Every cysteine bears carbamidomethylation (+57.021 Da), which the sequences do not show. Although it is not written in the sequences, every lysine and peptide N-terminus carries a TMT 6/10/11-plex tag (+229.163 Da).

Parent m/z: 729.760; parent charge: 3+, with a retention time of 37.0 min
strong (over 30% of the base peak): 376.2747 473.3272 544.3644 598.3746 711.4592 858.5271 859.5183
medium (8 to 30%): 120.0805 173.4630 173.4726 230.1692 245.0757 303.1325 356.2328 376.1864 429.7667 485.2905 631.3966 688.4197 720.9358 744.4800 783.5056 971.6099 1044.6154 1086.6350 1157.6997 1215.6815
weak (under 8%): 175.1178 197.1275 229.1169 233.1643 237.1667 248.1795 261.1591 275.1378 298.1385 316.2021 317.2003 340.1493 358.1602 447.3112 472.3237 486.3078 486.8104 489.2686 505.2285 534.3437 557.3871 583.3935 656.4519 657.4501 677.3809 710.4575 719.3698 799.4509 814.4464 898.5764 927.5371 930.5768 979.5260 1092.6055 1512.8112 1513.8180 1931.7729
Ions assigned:
376.2747 → y_1
473.3272 → y_2
237.1667 → y_2(2+)
544.3644 → y_3
657.4501 → y_4
744.4800 → y_5
317.2003 → b_1
485.2905 → b_3
598.3746 → b_4
711.4592 → b_5
858.5271 → b_6
971.6099 → b_7
1086.6350 → b_8
1215.6815 → b_9
1512.8112 → b_12-H2O
229.1169 → internal ID
233.1643 → internal IF-CO
245.0757 → internal DE
261.1591 → internal IF
340.1493 → internal IDE-H2O
358.1602 → internal IDE
376.1864 → internal FID
489.2686 → internal IFID
505.2285 → internal FIDE
120.0805 → imm F
230.1692 → whole tag
1513.8180 → b_12-H2O 13C
Assignment: SPAIIFIDEIDSIAPK
Confidence: 99%
PTMs: only the fixed ones
Elemental formula: C96[13C]8H169N19[15N]2O29
Calculated monoisotopic mass: 2186.2604 Da
Source protein: Putative cell division control protein (CTHT_0027280, G0S6Y2)
Order not shown by the fragments: P2-A3, I10-D11

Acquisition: Sample source (organism): Thermochaetoides thermophila. The sample: strain: CGMCC 3.17990; material: mycelium; medium: CCM medium; time: 3 days growth; temperature: 30, 50 and 55 °C mixed in one TMT set; fraction: 3. Cleaved with trypsin. MS2 spectra: HCD, acquired on Q Exactive Plus.